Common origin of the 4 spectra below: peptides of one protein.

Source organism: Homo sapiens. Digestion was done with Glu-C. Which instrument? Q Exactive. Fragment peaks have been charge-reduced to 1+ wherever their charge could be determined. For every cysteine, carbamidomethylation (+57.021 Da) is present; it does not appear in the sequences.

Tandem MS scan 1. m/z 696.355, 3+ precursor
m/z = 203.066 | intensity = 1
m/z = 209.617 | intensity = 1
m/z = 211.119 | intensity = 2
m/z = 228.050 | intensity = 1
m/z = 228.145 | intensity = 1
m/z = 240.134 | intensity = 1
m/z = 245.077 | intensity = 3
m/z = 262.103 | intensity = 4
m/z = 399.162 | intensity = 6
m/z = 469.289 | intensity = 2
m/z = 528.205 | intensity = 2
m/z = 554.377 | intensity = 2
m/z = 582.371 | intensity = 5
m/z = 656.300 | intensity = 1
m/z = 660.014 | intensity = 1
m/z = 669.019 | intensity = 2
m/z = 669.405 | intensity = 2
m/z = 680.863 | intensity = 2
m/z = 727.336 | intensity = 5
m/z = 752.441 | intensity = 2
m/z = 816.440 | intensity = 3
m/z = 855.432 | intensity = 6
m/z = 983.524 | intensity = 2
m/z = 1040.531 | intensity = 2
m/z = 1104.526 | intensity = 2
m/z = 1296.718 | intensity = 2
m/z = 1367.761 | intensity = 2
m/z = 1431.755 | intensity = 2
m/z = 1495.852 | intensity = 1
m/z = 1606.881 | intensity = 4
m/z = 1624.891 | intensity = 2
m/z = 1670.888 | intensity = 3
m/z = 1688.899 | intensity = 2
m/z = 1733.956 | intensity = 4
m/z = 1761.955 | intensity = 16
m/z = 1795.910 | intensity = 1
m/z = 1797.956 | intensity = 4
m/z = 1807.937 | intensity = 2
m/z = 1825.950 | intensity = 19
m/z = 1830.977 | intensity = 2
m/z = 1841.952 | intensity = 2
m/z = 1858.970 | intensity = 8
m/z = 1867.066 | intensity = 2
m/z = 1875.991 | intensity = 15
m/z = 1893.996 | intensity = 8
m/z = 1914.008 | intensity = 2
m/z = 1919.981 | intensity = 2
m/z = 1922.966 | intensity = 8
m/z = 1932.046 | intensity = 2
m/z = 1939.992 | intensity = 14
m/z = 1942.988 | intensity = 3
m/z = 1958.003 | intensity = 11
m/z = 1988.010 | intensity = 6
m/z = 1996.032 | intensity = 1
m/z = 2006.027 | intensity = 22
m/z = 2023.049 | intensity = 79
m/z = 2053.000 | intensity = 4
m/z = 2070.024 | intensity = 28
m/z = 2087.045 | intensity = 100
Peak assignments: b2-NH3 at 211.119, b2 at 228.145, y2-NH3 at 245.077, y2 at 262.103, y3 at 399.162, b4 at 469.289, y4 at 528.205, a5 at 554.377, b5 at 582.371, y5 at 656.300, b6 at 669.405, b11^2 at 680.863, y6 at 727.336, b7-CH4SO at 752.441, b7 at 816.440, y7 at 855.432, y8 at 983.524, b9-CH4SO at 1040.531, b9 at 1104.526, b11-CH4SO at 1296.718, b12-CH4SO at 1367.761, b12 at 1431.755, b13-CH4SO at 1495.852, b14-CH4SO at 1624.891, b14-H2O at 1670.888, b14 at 1688.899, b15-CH4SO at 1761.955, y15-CH4SO at 1795.910, a15 at 1797.956, b15-H2O at 1807.937, b15 at 1825.950, b16-CH4SO at 1875.991, b16-NH3 at 1922.966, b16 at 1939.992, prec at 2087.045
Assignment: ARLQISM[Oxidation]CQKKAKEHNE
Estimated probability: 0.99

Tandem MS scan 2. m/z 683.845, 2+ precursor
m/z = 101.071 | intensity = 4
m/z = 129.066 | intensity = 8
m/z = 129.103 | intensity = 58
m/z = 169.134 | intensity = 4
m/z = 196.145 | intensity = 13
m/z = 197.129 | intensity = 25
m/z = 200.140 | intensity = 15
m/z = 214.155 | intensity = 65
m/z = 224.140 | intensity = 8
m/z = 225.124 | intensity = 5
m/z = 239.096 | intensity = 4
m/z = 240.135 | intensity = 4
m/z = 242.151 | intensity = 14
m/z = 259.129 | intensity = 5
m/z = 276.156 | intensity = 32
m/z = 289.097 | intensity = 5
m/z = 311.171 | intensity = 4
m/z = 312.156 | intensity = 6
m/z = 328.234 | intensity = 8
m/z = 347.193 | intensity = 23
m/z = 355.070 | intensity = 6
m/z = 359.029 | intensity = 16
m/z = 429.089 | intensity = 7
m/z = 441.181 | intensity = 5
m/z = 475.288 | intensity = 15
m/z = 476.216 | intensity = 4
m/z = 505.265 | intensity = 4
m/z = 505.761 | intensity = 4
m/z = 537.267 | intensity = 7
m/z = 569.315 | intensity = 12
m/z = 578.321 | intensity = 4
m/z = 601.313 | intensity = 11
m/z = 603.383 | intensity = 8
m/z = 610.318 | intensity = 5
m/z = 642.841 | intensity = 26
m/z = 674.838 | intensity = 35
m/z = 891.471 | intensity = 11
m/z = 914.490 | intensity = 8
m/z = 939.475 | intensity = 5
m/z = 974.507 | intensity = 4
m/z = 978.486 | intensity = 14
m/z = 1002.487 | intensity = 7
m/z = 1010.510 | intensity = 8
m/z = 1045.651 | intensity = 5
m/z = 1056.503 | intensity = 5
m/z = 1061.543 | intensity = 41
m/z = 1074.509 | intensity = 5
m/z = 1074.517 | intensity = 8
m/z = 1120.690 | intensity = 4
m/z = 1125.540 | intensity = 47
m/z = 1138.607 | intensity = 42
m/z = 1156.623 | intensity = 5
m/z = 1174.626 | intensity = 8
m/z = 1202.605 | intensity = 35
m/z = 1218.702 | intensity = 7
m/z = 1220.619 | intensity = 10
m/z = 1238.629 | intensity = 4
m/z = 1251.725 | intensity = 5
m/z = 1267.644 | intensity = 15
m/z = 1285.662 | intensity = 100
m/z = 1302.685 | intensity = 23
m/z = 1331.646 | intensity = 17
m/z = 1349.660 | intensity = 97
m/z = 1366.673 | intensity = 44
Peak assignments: a1 at 101.071, a2 at 214.155, b2-H2O at 224.140, b2-NH3 at 225.124, b2 at 242.151, y2-NH3 at 259.129, y2 at 276.156, b3-H2O at 311.171, b3-NH3 at 312.156, internal-KKA at 328.234, y3 at 347.193, y4 at 475.288, b4 at 476.216, b9-H2O^2 at 537.267, b10-H2O^2 at 601.313, y5 at 603.383, b10^2 at 610.318, prec-H2O^2 at 674.838, y7 at 891.471, y8-CH4SO at 974.507, b8-H2O at 1002.487, y9-CH4SO at 1061.543, b9-NH3 at 1074.509, y9 at 1125.540, y10-CH4SO at 1174.626, b10-NH3 at 1202.605, y10-H2O at 1220.619, y10 at 1238.629
Assignment: QISM[Oxidation]CQKKAKE
Estimated probability: 0.99

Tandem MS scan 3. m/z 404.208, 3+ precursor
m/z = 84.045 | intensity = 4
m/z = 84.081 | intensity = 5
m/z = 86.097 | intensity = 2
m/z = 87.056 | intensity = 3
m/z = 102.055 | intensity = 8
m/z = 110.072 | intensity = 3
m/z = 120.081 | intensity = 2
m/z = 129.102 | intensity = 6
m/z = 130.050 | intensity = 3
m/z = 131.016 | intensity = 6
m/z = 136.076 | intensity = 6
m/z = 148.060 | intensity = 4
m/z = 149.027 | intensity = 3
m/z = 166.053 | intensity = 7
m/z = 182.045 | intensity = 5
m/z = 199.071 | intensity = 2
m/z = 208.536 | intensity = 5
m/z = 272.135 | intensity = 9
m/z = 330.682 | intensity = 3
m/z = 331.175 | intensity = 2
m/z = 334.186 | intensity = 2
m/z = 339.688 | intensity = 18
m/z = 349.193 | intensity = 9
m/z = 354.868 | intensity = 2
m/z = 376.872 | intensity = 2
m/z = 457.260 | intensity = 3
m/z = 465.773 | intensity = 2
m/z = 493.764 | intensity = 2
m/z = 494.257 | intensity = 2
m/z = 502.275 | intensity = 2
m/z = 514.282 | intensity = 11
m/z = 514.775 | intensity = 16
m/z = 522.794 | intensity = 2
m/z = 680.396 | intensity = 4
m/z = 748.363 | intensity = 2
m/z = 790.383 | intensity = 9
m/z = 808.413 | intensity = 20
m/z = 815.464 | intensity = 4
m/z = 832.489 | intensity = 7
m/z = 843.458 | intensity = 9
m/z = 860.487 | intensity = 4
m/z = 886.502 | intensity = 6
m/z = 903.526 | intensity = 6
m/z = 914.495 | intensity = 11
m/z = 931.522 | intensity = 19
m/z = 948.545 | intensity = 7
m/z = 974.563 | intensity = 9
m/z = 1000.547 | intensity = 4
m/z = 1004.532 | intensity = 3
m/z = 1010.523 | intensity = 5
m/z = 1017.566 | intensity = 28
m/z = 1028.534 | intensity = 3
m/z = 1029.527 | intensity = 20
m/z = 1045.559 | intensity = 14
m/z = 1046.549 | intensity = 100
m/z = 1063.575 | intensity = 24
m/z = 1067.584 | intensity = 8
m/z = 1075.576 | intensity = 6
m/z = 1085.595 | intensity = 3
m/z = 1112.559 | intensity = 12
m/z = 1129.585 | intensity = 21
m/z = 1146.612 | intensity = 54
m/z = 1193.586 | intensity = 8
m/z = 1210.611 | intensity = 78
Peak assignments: immonium L/I at 86.097, immonium N at 87.056, y1-CH4SO at 102.055, immonium Y at 136.076, y1 at 166.053, b2 at 272.135, b7-H2O^2 at 457.260, b8-H2O^2 at 514.282, b8-NH3^2 at 514.775, b5-NH3 at 680.396, a6 at 832.489, b6-NH3 at 843.458, b6 at 860.487, a7 at 903.526, b7-NH3 at 914.495, b7 at 931.522, a8 at 1017.566, b8-NH3 at 1028.534, b8 at 1045.559, prec at 1210.611
Assignment: RDRRIYANM[Oxidation]
Estimated probability: 0.99

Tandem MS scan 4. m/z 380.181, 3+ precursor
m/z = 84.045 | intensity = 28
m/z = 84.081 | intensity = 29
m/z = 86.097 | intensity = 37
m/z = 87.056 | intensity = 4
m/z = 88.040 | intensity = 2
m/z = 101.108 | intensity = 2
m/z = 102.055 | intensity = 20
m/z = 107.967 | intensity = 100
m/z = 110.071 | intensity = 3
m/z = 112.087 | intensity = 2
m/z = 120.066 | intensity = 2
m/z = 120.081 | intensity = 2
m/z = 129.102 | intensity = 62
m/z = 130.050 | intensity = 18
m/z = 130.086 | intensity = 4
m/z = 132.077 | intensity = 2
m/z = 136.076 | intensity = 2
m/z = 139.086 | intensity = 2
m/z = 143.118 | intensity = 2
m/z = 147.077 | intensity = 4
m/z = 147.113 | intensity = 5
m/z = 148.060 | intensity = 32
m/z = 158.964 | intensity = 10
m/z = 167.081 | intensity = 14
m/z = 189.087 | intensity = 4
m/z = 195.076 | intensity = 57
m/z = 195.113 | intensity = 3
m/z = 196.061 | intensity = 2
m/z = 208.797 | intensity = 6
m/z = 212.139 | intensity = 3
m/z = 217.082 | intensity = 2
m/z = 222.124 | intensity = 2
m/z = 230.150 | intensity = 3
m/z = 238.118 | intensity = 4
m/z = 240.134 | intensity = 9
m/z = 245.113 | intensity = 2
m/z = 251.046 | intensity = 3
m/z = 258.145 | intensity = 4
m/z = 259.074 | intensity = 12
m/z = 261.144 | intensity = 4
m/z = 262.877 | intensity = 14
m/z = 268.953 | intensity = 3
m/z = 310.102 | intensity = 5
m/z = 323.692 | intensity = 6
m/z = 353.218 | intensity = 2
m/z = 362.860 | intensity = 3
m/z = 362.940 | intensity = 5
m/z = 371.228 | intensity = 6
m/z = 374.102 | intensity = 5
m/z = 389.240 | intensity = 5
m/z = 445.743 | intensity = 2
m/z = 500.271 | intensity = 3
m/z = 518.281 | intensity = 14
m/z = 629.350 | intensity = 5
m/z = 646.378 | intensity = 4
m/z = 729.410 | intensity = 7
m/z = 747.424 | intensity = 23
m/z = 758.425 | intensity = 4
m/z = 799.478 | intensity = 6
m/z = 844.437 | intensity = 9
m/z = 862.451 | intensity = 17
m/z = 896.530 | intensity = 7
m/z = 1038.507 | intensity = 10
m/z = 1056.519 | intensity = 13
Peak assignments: immonium E-H2O at 84.045, immonium K-NH3 at 84.081, immonium L/I at 86.097, immonium D at 88.040, immonium K at 101.108, a1 at 102.055, y1-H2O at 130.050, y1 at 148.060, b2-H2O at 259.074, y2 at 261.144, y5^2 at 323.692, y3-H2O at 371.228, b3-H2O at 374.102, y3 at 389.240, y4-H2O at 500.271, y4 at 518.281, y5-NH3 at 629.350, y5 at 646.378, y6-H2O at 729.410, y6 at 747.424, y7-H2O at 844.437, y7 at 862.451
Assignment: EM[Oxidation]DTKEKLE
Estimated probability: 0.99

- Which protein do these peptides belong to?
  Peptidyl-prolyl cis-trans isomerase FKBP5 (FKBP5, Q13451).

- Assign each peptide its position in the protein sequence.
  EMDTKEKLE (258-266), ARLQISMCQKKAKEHNE (387-403), QISMCQKKAKE (390-400), RDRRIYANM (404-412).

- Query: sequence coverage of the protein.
  Of the 457 residues in the protein, the peptides cover 35, or 8%.